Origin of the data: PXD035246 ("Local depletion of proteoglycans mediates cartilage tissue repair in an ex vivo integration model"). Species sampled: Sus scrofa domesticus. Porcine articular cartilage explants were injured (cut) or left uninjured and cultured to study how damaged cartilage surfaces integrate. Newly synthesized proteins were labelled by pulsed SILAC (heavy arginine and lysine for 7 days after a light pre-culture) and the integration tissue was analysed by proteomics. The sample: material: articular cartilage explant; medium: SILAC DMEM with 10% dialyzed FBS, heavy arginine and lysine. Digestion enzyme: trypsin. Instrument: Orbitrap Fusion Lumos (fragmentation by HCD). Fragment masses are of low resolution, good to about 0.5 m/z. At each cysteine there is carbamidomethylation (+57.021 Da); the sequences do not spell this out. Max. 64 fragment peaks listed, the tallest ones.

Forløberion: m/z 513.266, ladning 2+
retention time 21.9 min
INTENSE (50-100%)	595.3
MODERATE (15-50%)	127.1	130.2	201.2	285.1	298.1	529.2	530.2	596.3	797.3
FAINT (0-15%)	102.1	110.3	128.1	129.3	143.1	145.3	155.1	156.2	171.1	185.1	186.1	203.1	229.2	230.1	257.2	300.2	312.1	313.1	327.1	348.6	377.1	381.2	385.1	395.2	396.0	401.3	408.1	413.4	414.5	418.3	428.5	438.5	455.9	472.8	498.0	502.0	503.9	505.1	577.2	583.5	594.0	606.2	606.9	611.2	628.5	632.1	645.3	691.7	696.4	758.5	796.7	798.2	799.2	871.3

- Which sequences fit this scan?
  {"EVTTPANQR(+10)": "99%"}

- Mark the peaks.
  a1	102.1
y1	185.1
a2	201.2
b2	229.2
y5^2	298.1
b3-18	312.1
y6^2	348.6
y5	595.3
y5 isotope	596.3
y6	696.4
y7	797.3
y7 isotope	798.2

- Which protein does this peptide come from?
  Collagen alpha-1(XII) chain (COL12A1, A0A4X1UX90), residues 768 to 776 (not unique: other genes encoding it, 3).

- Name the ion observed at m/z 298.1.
  Ion: y5^2. m/z: 298.1. Corresponds to the last 5 residues (PANQR), charge 2+.

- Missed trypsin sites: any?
  None.

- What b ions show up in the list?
  b2.